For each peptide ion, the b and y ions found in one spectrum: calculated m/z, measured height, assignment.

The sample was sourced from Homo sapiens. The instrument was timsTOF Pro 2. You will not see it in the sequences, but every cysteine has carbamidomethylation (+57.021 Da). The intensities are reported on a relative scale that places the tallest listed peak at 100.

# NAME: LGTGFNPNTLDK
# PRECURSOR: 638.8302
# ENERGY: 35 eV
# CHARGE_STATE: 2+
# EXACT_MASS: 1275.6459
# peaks
262.140[49] <y2>
375.224[49] <y3>
476.250[53] <b5>
476.271[44] <y4>
590.293[32] <b6>
590.314[18] <y5>
687.346[100] <b7>
687.367[91] <y6>
801.389[71] <b8>
801.410[42] <y7>
902.437[8] <b9>
948.479[25] <y8>
1005.500[40] <y9>
1106.548[34] <y10>
1130.548[25] <b11>
1163.569[6] <y11>

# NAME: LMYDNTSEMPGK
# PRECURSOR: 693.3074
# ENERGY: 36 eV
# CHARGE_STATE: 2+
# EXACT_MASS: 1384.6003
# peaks
301.187[93] <y3>
432.228[75] <y4>
648.302[58] <y6>
749.350[65] <y7>
863.393[85] <y8>
954.387[45] <b8>
978.420[100] <y9>
1141.483[36] <y10>

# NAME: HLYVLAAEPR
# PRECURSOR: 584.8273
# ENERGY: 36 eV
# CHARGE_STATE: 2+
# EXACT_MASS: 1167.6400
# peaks
251.150[100] <b2>
272.172[51] <y2>
401.214[34] <y3>
414.214[22] <b3>
543.289[98] <y5>
656.373[58] <y6>
697.403[25] <b6>
755.441[34] <y7>
768.440[16] <b7>
897.483[15] <b8>
918.504[29] <y8>
1031.588[28] <y9>

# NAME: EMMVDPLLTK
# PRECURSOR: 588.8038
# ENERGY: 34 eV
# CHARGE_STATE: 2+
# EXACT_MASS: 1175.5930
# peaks
361.245[83] <y3>
571.381[76] <y5>
686.408[69] <y6>
785.477[79] <y7>
916.517[100] <y8>
1047.558[15] <y9>

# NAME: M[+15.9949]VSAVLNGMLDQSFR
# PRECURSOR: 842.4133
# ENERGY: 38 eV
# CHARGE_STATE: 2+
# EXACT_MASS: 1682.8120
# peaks
247.111[89] <b2>
322.187[100] <y2>
334.143[80] <b3>
405.180[65] <b4>
409.219[53] <y3>
504.249[55] <b5>
537.278[92] <y4>
617.333[41] <b6>
652.305[31] <y5>
765.389[63] <y6>
896.429[54] <y7>
953.451[82] <y8>
1067.494[65] <y9>
1147.549[45] <b11>
1180.578[58] <y10>
1279.646[65] <y11>
1350.683[9] <y12>
1437.715[65] <y13>

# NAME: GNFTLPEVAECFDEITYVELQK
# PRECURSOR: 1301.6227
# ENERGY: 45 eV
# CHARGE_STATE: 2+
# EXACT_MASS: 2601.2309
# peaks
388.255[79] <y3>
517.298[61] <y4>
533.272[100] <b5>
759.367[15] <b7>
858.436[54] <b8>
929.473[85] <b9>
1058.515[90] <b10>
1384.699[100] <y11>

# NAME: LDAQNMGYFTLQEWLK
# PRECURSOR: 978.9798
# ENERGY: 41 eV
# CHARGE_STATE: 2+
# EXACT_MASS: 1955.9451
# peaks
446.276[100] <y3>
542.257[64] <b5>
703.377[34] <y5>
816.461[33] <y6>
1040.451[55] <b9>
1284.662[52] <y10>
1382.641[93] <b12>

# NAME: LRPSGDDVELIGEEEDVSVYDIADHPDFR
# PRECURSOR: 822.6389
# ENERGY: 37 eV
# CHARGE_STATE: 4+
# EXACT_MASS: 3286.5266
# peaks
322.187[25] <y2>
420.714[49] <b8(2+)>
485.235[38] <b9(2+)>
485.741[54] <y8(2+)>
534.267[30] <y4>
541.777[70] <b10(2+)>
598.320[34] <b11(2+)>
624.786[6] <y10(2+)>
626.326[43] <b6>
671.326[22] <y5>
674.320[76] <y11(2+)>
717.836[38] <y12(2+)>
741.353[31] <b7>
767.370[37] <y13(2+)>
786.353[32] <y6>
824.884[47] <y14(2+)>
840.421[34] <b8>
857.390[30] <y7>
889.405[52] <y15(2+)>
953.926[54] <y16(2+)>
969.464[55] <b9>
970.474[37] <y8>
1018.448[76] <y17(2+)>
1046.958[100] <y18(2+)>
1082.548[27] <b10>
1085.501[40] <y9>
1103.500[29] <y19(2+)>
1160.042[34] <y20(2+)>
1195.632[34] <b11>
1252.653[16] <b12>
1347.633[42] <y11>
1434.665[24] <y12>

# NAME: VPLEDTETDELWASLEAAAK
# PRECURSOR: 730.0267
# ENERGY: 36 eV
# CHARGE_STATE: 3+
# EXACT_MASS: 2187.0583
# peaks
310.213[90] <b3>
360.224[76] <y4>
489.267[49] <y5>
602.351[51] <y6>
689.383[74] <y7>
760.420[100] <y8>
767.375[45] <y14(2+)>
784.372[80] <b7>
885.420[47] <b8>
946.499[77] <y9>
1000.447[11] <b9>
1059.583[42] <y10>
1129.490[49] <b10>
1242.574[41] <b11>

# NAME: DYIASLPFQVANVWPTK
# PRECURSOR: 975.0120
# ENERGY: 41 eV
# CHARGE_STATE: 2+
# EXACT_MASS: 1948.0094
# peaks
248.160[88] <y2>
279.098[69] <b2>
345.213[80] <y3>
392.182[57] <b3>
463.219[100] <b4>
531.293[32] <y4>
550.251[81] <b5>
630.361[42] <y5>
663.335[43] <b6>
744.404[97] <y6>
815.441[25] <y7>
1189.636[17] <y10>
1286.689[50] <y11>
1399.773[70] <y12>
1486.805[42] <y13>
1557.842[8] <y14>

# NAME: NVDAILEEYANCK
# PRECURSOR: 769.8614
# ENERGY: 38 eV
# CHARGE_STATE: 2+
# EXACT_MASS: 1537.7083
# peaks
307.143[30] <y2>
329.146[68] <b3>
400.183[100] <b4>
421.186[53] <y3>
492.223[45] <y4>
513.267[25] <b5>
655.287[39] <y5>
755.393[44] <b7>
784.329[16] <y6>
913.372[81] <y7>
1026.456[62] <y8>
1118.536[39] <b10>
1139.540[80] <y9>
1210.577[38] <y10>
1325.604[58] <y11>

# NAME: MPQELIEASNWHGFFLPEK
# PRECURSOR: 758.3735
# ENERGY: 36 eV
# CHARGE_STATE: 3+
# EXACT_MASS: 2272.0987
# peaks
276.155[39] <y2>
357.159[51] <b3>
373.208[55] <y3>
486.202[56] <b4>
486.292[35] <y4>
487.758[75] <y8(2+)>
580.798[76] <y9(2+)>
599.286[83] <b5>
633.361[25] <y5>
637.819[34] <y10(2+)>
712.370[100] <b6>
716.854[90] <y12(2+)>
781.375[94] <y13(2+)>
837.451[26] <y7>
837.917[97] <y14(2+)>
841.412[56] <b7>
894.414[85] <b15(2+)>
894.459[99] <y15(2+)>
912.450[38] <b8>
950.956[67] <b16(2+)>
958.981[71] <y16(2+)>
974.509[61] <y8>
1023.010[70] <y17(2+)>
1064.004[48] <b18(2+)>
1071.536[65] <y18(2+)>
1113.525[43] <b10>
1299.604[53] <b11>
1361.664[25] <y11>
1432.701[51] <y12>

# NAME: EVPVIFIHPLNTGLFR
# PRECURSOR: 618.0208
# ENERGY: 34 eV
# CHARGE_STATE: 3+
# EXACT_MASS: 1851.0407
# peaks
459.264[100] <y8(2+)>
527.793[86] <y9(2+)>
593.341[87] <y5>
707.383[43] <y6>
709.396[78] <b13(2+)>
714.411[97] <y12(2+)>
820.468[30] <y7>
917.520[47] <y8>
1054.579[41] <y9>